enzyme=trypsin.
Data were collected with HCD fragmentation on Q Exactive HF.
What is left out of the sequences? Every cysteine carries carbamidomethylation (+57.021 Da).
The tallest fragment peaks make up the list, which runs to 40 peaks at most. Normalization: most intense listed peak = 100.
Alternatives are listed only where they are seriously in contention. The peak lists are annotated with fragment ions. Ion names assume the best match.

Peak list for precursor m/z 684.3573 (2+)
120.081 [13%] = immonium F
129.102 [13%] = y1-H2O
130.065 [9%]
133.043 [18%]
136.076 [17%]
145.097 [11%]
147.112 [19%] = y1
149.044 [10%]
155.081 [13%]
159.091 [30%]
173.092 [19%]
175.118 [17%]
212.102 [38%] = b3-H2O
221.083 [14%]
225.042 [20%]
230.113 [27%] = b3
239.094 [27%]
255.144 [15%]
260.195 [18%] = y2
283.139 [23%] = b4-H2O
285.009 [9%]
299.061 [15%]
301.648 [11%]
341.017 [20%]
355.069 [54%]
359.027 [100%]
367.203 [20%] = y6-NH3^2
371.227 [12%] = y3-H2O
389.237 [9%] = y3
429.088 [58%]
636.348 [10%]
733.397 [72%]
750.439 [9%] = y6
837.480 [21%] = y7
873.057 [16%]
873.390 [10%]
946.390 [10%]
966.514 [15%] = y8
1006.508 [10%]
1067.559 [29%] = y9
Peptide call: GATATESFTIEIK, probability 99%
Chemical formula: C60H98N14O22 | Calculated monoisotopic mass: 1366.6980 Da | Precursor error: +1.5 ppm | Share of listed intensity explained: 30% | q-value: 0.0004 | Order not shown by the fragments: G1-T3, F8-I10